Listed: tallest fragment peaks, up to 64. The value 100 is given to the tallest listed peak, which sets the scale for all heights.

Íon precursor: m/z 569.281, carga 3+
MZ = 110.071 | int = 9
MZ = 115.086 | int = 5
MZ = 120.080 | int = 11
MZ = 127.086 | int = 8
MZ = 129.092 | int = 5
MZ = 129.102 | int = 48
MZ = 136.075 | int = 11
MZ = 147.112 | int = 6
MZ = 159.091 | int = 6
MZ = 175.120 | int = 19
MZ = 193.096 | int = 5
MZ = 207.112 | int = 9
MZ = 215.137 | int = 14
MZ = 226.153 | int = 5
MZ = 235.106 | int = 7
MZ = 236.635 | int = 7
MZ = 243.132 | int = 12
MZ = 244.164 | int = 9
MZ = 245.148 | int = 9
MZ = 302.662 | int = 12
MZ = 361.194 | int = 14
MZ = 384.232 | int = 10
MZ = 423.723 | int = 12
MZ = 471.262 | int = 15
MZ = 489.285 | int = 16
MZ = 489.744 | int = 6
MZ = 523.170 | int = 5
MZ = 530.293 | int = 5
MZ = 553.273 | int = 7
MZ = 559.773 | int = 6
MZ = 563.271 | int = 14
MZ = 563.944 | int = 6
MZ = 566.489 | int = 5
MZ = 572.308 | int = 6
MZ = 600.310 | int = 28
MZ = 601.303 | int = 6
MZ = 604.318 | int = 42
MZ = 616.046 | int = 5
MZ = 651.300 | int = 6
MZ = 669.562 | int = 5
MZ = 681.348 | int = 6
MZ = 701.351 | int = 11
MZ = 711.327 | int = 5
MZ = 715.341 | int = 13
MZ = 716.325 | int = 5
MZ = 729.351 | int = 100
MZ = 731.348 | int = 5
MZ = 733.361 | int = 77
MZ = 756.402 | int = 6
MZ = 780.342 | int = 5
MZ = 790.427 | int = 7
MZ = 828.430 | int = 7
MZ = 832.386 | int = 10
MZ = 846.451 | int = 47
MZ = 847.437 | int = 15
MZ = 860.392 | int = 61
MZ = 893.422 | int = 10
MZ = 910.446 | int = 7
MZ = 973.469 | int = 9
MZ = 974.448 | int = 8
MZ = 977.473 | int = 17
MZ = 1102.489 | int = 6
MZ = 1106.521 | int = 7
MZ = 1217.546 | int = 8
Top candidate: RVQSEEMLEDKWR 99%
PTMs: none | Share of listed intensity explained: 69% | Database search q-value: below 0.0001 | Precursor neutral mass: 1704.821 Da
Annotation:
729.35 b_6
733.36 y_5
860.39 b_7
846.45 y_6
604.32 y_4
600.31 b_5
175.12 y_1
977.47 y_7
489.29 y_3
471.26 b_4
563.27 precursor-H2O^3+
361.19 y_2
215.14 int(LE-CO)
715.34 y_5-H2O
243.13 int(LE)
302.66 y_4^2+
423.72 y_6^2+
120.08 b_2-NH3^2+
701.35 a_6
384.23 b_3
245.15 y_3^2+
973.47 b_8
1217.55 b_10
1106.52 y_8
236.64 y_3-NH3^2+
828.43 y_6-H2O
159.09 immonium W
572.31 a_5
711.33 b_6-H2O
716.33 y_5-NH3

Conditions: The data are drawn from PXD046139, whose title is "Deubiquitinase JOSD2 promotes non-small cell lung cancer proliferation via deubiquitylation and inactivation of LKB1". The sample is from Homo sapiens. The study asks how the deubiquitinase JOSD2 promotes non-small cell lung cancer growth, and it identifies LKB1 as a substrate whose kinase activity JOSD2 suppresses. Sample conditions: material: cell lysate affinity pull-down. Digestion of the proteins employed trypsin. Precursors were fragmented using HCD; instrument: Q Exactive Plus.